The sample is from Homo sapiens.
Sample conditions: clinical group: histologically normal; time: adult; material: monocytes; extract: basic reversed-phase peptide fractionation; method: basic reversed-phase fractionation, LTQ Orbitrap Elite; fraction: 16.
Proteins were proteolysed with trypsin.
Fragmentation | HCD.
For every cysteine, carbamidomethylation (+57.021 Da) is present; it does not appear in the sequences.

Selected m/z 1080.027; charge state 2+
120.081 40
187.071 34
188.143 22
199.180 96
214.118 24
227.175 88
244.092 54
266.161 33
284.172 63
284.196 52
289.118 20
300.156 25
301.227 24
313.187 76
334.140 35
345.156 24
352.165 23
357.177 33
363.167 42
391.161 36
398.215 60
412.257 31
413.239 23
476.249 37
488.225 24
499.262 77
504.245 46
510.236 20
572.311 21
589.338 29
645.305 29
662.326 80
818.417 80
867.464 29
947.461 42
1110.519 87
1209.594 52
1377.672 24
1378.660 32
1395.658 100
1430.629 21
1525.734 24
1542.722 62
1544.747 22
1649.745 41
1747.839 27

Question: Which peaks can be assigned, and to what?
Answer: y2 +HK 284.17, y3 +N 398.22, y4 +T 499.26, y5 +Y 662.33, y7 +GV 818.42, y8 +E 947.46, y9 +Y 1110.52, y10 +V 1209.59, y12 +GE 1395.66, y13 +F 1542.72, b2 +IL 227.18, b3 +G 284.20, b4 +E 413.24, y2-H2O 266.16, y5-NH3 645.31, a2 199.18, internal-GE 187.07, internal-GEG 244.09, internal-LGE 300.16, internal-EGF 334.14, internal-GFF 352.17, internal-LGEG 357.18, internal-GEGF 391.16, Imm-F 120.08

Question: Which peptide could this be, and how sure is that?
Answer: ILGEGFFGEVYEGVYTNHK
Confidence: 99%
Next best: none close

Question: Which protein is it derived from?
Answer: Protein-tyrosine kinase 2-beta (PTK2B, Q14289), residues 430 to 448.

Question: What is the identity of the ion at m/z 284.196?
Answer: The signal at m/z 284.196 is annotated b3: the first 3 residues (ILG), charge 1+.

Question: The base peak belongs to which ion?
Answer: For m/z 1395.658, the assignment is y12: the last 12 residues (GEVYEGVYTNHK), charge 1+.